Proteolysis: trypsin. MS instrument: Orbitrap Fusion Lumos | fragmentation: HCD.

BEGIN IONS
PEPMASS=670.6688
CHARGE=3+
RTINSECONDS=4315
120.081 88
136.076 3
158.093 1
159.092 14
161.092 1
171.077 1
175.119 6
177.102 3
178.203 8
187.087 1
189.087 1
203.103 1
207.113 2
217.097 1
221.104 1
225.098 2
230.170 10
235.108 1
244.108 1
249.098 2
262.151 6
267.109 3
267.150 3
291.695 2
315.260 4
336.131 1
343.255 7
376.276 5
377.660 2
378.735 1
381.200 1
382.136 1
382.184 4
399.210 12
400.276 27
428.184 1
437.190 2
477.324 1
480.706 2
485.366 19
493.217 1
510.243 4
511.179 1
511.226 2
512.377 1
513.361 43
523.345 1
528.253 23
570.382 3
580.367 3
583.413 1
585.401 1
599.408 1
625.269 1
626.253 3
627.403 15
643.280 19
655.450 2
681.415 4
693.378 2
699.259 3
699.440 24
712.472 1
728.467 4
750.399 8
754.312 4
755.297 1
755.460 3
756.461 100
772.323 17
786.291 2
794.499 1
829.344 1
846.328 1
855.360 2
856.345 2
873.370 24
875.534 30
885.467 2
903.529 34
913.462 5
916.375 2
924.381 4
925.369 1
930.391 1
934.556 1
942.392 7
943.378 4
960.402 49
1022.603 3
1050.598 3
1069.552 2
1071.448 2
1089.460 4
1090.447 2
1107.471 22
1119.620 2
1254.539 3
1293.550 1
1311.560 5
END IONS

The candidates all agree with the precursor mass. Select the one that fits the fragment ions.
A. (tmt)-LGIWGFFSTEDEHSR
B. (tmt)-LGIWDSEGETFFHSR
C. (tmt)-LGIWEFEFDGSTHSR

Option A: (tmt)-LGIWGFFSTEDEHSR. The matched b and y ions number 20 for A, 8 for B and 8 for C.

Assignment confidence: confident, 99%
Ion assignments: 175.119 = y1, 262.151 = y2, 399.210 = y3, 528.253 = y4, 643.280 = y5, 772.323 = y6, 873.370 = y7, 437.190 = y7++, 960.402 = y8, 480.706 = y8++, 1107.471 = y9, 1254.539 = y10, 1311.560 = y11, 343.255 = b1, 400.276 = b2, 513.361 = b3, 699.440 = b4, 756.461 = b5, 903.529 = b6, 1050.598 = b7, 158.093 = y1-NH3, 381.200 = y3-H2O, 382.184 = y3-NH3, 510.243 = y4-H2O, 511.226 = y4-NH3, 625.269 = y5-H2O, 626.253 = y5-NH3, 754.312 = y6-H2O, 755.297 = y6-NH3, 377.660 = y6-H2O++, 855.360 = y7-H2O, 856.345 = y7-NH3, 428.184 = y7-H2O++, 942.392 = y8-H2O, 943.378 = y8-NH3, 1089.460 = y9-H2O, 1090.447 = y9-NH3, 1293.550 = y11-H2O, 1119.620 = b8-H2O, 315.260 = a1, 485.366 = a3, 728.467 = a5, 875.534 = a6, 1022.603 = a7, 161.092 = internal ST-CO, 171.077 = internal ST-H2O, 189.087 = internal ST, 207.113 = internal FS-CO, 217.097 = internal FS-H2O, 225.098 = internal HS, 235.108 = internal FS, 244.108 = internal WG, 249.098 = internal EH-H2O, 267.109 = internal EH, 382.136 = internal DEH, 511.179 = internal EDEH, 120.081 = imm(F), 159.092 = imm(W), 230.170 = cleaved tag